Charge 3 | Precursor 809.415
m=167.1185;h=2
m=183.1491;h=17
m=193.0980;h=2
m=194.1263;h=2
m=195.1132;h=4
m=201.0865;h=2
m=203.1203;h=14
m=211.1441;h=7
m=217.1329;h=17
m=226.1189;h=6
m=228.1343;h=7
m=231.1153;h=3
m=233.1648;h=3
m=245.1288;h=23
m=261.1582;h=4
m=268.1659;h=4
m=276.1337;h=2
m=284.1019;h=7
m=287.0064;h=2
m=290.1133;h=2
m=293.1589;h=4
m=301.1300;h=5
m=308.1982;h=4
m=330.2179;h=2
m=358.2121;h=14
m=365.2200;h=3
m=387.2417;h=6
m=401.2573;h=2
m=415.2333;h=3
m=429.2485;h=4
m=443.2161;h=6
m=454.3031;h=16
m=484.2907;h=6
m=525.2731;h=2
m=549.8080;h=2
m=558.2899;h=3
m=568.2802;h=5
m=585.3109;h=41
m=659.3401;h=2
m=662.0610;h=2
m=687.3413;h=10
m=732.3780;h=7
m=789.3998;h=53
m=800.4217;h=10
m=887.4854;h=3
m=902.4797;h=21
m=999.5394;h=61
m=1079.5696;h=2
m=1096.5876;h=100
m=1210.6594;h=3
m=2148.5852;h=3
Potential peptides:
#1 MVPFIAEELWNPPIGFPQQGR: 0.90
PTMs: none | Chemical formula: C114H168N28O29S | Explained intensity: 82% | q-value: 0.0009 | Species: Priestia megaterium
What each peak is: 585.3109 -> y5, 293.1589 -> y5^2+, 732.3780 -> y6, 789.3998 -> y7, 902.4797 -> y8, 999.5394 -> y9, 1096.5876 -> y10, 231.1153 -> b2, 568.2802 -> y5-17, 1079.5696 -> y10-17, 203.1203 -> a2, 167.1185 -> int(PP-28), 183.1491 -> int(PI-28), 195.1132 -> int(PP), 201.0865 -> int(AE), 211.1441 -> int(PI), 217.1329 -> int(PF-28), 226.1189 -> int(PQ), 233.1648 -> int(FI-28), 245.1288 -> int(PF), 261.1582 -> int(FI), 268.1659 -> int(PIG), 301.1300 -> int(WN), 308.1982 -> int(PPI), 358.2121 -> int(PFI), 365.2200 -> int(PPIG), 415.2333 -> int(PIGF), 429.2485 -> int(PFIA), 443.2161 -> int(IAEE), 558.2899 -> int(PFIAE)

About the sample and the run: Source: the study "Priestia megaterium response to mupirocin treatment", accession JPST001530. Sample source (organism): Priestia megaterium NBRC 15308 = ATCC 14581. Sample conditions: strain: NBRC 15308 (ATCC 14581). The sample was digested using trypsin. The data come from Q Exactive.